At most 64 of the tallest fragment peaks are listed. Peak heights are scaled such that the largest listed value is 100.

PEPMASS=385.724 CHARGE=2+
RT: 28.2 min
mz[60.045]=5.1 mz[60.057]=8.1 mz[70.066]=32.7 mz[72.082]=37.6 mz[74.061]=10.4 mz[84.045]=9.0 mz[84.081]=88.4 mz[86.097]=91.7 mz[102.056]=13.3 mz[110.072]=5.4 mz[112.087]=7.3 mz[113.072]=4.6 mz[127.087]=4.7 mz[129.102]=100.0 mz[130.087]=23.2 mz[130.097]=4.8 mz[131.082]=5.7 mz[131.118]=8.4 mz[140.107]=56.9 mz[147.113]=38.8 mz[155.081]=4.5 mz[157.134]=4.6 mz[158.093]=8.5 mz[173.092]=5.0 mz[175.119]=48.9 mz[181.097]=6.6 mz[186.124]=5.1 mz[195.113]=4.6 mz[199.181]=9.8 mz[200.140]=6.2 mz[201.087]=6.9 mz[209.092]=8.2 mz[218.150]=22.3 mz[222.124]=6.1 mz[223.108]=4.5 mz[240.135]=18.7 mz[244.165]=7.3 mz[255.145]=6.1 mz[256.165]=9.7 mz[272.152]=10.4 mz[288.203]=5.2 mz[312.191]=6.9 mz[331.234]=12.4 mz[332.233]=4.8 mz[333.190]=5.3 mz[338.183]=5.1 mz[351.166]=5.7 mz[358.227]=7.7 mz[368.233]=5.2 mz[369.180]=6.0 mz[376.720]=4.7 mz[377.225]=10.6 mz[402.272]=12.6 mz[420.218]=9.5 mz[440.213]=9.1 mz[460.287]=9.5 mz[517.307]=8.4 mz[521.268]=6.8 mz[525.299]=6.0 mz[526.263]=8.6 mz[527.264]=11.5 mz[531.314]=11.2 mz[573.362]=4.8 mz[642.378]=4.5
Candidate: (-17.03)-QKEALAK
P(correct): 0.99
Chemical formula: C34H59N9O11
Calculated mass: 769.4334 Da
Explained intensity: 53%
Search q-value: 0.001
Residues whose order the peaks leave open: Q1-K2
Peaks accounted for: 129.102 = y_1-18, 86.097 = immonium L/I, 84.081 = immonium K-17, 147.113 = y_1, 130.087 = y_1-17, 218.150 = y_2, 240.135 = b_2, 102.056 = immonium E, 402.272 = y_4, 331.234 = y_3, 531.314 = y_5, 256.165 = internal ALA, 440.213 = b_4, 84.045 = a_1, 200.140 = y_2-18, 222.124 = b_2-18, 369.180 = b_3, 351.166 = b_3-18, 376.720 = parent-18(2+), 223.108 = b_2-17, 642.378 = y_6-17

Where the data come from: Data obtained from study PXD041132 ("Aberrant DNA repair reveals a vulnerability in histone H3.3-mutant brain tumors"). Source organism: Homo sapiens. Experimental condition: strain: U2OS; material: cells (histone gel bands from total extract). Digestion was done with trypsin. Fragmentation: HCD; instrument: Q Exactive HF.